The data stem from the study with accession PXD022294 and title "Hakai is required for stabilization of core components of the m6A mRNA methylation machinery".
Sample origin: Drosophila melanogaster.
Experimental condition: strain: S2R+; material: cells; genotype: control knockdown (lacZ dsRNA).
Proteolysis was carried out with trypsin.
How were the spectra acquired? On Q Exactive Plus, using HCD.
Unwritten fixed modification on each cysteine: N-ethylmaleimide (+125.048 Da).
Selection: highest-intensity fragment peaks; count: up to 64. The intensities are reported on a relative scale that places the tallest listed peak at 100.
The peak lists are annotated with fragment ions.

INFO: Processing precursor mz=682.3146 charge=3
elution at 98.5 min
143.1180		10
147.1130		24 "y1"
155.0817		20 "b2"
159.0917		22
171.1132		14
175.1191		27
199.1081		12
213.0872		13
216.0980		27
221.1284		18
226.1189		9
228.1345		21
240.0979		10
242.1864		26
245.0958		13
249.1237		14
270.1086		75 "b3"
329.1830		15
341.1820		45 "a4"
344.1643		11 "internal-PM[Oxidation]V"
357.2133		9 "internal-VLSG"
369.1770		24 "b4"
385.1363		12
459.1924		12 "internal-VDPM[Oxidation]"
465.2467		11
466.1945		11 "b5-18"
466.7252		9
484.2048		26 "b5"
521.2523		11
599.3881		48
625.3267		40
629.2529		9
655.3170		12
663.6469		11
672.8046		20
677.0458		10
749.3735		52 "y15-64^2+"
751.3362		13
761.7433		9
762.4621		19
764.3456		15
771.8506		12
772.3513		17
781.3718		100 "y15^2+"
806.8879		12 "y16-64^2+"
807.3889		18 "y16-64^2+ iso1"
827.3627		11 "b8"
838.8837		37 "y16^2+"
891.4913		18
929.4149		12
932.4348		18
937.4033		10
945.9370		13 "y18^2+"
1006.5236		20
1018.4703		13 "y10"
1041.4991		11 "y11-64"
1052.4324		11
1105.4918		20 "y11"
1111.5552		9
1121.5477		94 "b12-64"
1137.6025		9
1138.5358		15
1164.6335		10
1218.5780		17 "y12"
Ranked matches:
#1 GPDVDPM[Oxidation]VLSGTHVM[Oxidation]EGSGK (prob. 90%)
Precursor error: -1.1 ppm | Share of listed intensity explained: 50% | Bonds covered: 8 of 19 | Precursor neutral mass: 2043.922 Da | Order not fixed by the main ion series: G1-P2, P6-V8, G11-G19